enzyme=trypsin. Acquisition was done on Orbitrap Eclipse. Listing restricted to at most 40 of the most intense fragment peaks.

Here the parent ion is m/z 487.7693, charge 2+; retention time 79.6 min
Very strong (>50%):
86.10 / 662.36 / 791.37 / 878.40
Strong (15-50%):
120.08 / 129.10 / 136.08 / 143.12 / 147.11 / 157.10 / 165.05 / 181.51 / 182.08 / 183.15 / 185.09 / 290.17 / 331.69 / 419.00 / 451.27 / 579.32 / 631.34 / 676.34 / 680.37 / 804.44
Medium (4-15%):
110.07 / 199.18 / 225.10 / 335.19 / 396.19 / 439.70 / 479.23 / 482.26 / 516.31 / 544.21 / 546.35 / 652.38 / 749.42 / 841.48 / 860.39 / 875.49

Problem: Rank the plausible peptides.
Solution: HSLLQTLY
Reliability: 0.98
Runners-up: -

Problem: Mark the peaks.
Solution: 662.36: b6-H2O | 86.10: immonium L/I | 680.37: b6 | 182.08: y1 | 579.32: b5 | 331.69: b6-H2O++ | 451.27: b4 | 136.08: immonium Y | 290.17: b5++ | 110.07: immonium H | 225.10: b2

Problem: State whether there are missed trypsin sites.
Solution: No, none.

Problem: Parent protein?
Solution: Ran GTPase-activating protein 1 (RANGAP1, P46060), residues 578 to 585.

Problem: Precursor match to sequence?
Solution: theoretical_mz=487.7689; error=+0.8 ppm.